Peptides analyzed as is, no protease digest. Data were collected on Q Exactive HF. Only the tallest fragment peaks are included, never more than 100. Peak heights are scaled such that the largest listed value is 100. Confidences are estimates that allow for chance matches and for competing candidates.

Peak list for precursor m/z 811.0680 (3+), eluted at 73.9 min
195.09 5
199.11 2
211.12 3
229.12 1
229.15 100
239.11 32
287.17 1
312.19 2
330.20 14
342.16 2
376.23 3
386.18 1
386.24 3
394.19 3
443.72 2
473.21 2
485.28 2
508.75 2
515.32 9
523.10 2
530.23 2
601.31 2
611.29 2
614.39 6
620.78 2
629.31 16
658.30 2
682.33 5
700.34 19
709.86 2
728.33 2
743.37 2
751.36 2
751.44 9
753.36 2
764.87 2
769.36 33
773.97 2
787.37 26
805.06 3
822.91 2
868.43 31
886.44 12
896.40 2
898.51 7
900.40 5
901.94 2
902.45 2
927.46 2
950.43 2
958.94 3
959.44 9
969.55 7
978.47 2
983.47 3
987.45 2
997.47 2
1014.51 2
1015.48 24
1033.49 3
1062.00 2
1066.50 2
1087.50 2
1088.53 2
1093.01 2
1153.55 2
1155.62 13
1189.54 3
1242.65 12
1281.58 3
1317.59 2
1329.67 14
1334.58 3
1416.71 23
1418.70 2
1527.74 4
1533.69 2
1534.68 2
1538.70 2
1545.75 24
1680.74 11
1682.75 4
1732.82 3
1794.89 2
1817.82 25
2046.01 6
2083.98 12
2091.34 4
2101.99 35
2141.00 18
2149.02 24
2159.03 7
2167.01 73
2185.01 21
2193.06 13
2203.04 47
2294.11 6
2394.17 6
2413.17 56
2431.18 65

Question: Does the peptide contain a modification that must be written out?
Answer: No, none.

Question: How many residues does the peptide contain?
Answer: Residues: 24.

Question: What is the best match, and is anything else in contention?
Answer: HTFSGVASVESSSGEAFHVGKTPI
Est. probability: 99%
Other candidates: none in contention

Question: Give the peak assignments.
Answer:
TP internal: 199.11
a2: 211.12
VE internal: 229.12
y2: 229.15
b2: 239.11
GKT internal: 287.17
y3-H2O: 312.19
y3: 330.20
y7++: 376.23
b3: 386.18
VGKT internal: 386.24
b8++: 394.19
b9++: 443.72
b4: 473.21
y9++: 485.28
y5: 515.32
b5: 530.23
a6: 601.31
b6-H2O: 611.29
y6: 614.39
b6: 629.31
b14-H2O++: 658.30
b7-H2O: 682.33
b7: 700.34
y7: 751.44
y15-NH3++: 764.87
b8-H2O: 769.36
b8: 787.37
parent-H2O+++: 805.06
y16++: 822.91
b9-H2O: 868.43
b9: 886.44
y8: 898.51
b18-H2O++: 900.40
b19++: 958.94
y9: 969.55
b20++: 987.45
b10-H2O: 997.47
y21-H2O++: 1014.51
b10: 1015.48
y22-NH3++: 1088.53
b22-H2O++: 1093.01
y11: 1155.62
b12: 1189.54
y12: 1242.65
y13: 1329.67
y14: 1416.71
y15-H2O: 1527.74
b16: 1533.69
y15: 1545.75
b17: 1680.74
b18: 1817.82
y21: 2046.01
b21-H2O: 2083.98
b21: 2101.99
b22-H2O: 2185.01
y22: 2193.06
b22: 2203.04
y23: 2294.11
parent: 2431.18

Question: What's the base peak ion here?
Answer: Ion: y2. m/z: 229.15. Corresponds to the last 2 residues (PI), charge 1+.

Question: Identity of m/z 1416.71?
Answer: The signal at m/z 1416.71 corresponds to y14, namely the last 14 residues (SSSGEAFHVGKTPI), charge 1+.

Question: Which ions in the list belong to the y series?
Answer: y2, y3, y5, y6, y7, y8, y9, y11, y12, y13, y14, y15, y16, y21, y22 and y23.

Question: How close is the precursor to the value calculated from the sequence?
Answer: The calculated m/z comes out at 811.0678, for an error of +0.3 ppm.